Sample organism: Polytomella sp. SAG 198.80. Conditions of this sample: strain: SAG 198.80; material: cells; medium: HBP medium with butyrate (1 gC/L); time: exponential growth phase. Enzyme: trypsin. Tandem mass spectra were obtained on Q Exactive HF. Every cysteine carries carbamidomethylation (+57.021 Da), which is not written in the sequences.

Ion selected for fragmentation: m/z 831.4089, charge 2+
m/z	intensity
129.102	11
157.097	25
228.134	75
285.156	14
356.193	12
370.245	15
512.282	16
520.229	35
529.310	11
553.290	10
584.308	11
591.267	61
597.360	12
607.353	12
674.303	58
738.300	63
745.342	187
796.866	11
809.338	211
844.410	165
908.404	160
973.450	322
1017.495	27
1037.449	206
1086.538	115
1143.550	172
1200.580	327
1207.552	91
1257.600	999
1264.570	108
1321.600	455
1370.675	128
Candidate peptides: {"GVALGGGLEVAM(ox)ACNAR": "high, 99%"}
PTMs: oxidation on M12; Formula: C67H116N22O23S2; Theoretical neutral mass: 1660.8025 Da; Precursor mass error: +0.4 ppm; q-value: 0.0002; Precursor neutral mass: 1660.803 Da; Order not shown by the fragments: G1-V2, C14-R17
Fragment assignments: [(1257.600, "y13-CH4SO"), (1321.600, "y13"), (1200.580, "y12-CH4SO"), (973.450, "y9-CH4SO"), (809.338, "y7"), (1037.449, "y9"), (745.342, "y7-CH4SO"), (1143.550, "y11-CH4SO"), (844.410, "y8-CH4SO"), (908.404, "y8"), (1370.675, "y14-CH4SO"), (1086.538, "y10-CH4SO"), (1264.570, "y12"), (1207.552, "y11"), (228.134, "b3"), (738.300, "y6"), (591.267, "y5"), (674.303, "y6-CH4SO"), (520.229, "y4"), (157.097, "b2"), (512.282, "b7"), (285.156, "internal-LGGG"), (607.353, "b8-H2O"), (129.102, "a2")]